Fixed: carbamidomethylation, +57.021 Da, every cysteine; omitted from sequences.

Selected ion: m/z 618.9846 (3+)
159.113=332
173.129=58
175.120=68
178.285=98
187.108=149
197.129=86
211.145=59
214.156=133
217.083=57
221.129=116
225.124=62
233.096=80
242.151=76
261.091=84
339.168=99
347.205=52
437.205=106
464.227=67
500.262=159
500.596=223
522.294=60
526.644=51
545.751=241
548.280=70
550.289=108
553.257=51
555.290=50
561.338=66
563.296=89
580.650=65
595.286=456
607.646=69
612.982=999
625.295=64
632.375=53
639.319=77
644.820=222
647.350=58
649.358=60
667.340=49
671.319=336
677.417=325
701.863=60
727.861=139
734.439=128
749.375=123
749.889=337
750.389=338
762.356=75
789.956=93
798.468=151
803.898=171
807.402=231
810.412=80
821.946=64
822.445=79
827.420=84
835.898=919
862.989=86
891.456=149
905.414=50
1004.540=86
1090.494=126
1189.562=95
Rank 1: QLDPLVVGQE[+14.0157]HYDTAR, fairly high
PTMs: methylation on E10; Formula: C81H127N23O27; Backbone bonds with an ion: 10 of 15; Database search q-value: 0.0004; Measured neutral mass: 1853.932 Da; Residues whose order the peaks leave open: Q1-L2, P4-L5, G8-Q9, Y12-D13, T14-A15
Assigned peaks:
159.113=332 "?"
173.129=58 "?"
175.120=68 "y1+"
178.285=98 "?"
187.108=149 "?"
197.129=86 "?"
211.145=59 "?"
214.156=133 "a2+"
217.083=57 "?"
221.129=116 "?"
225.124=62 "b2-NH3+"
233.096=80 "?"
242.151=76 "b2+"
261.091=84 "?"
339.168=99 "b3-H2O+"
347.205=52 "y3+"
437.205=106 "b4-NH3+"
464.227=67 "?"
500.262=159 "y13+++"
500.596=223 "y13+++ iso1"
522.294=60 "?"
526.644=51 "?"
545.751=241 "y9++"
548.280=70 "?"
550.289=108 "b5-NH3+"
553.257=51 "?"
555.290=50 "?"
561.338=66 "?"
563.296=89 "?"
580.650=65 "?"
595.286=456 "y10++"
607.646=69 "?"
612.982=999 "precursor-H2O+++"
625.295=64 "y5+"
632.375=53 "?"
639.319=77 "?"
644.820=222 "y11++"
647.350=58 "?"
649.358=60 "b6-NH3+"
667.340=49 "?"
671.319=336 "?"
677.417=325 "?"
701.863=60 "?"
727.861=139 "?"
734.439=128 "?"
749.375=123 "?"
749.889=337 "y13++"
750.389=338 "y13++ iso1"
762.356=75 "y6+"
789.956=93 "?"
798.468=151 "?"
803.898=171 "?"
807.402=231 "y14++"
810.412=80 "?"
821.946=64 "?"
822.445=79 "?"
827.420=84 "?"
835.898=919 "?"
862.989=86 "?"
891.456=149 "?"
905.414=50 "y7+"
1004.540=86 "?"
1090.494=126 "y9+"
1189.562=95 "y10+"

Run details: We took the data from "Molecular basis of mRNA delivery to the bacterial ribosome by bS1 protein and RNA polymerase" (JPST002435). Origin (species): Escherichia coli. The sample: fraction: peptide SEC fraction 10. Enzyme used for proteolysis: trypsin. For these measurements the instrument was Orbitrap Fusion Lumos and fragmentation was done by HCD.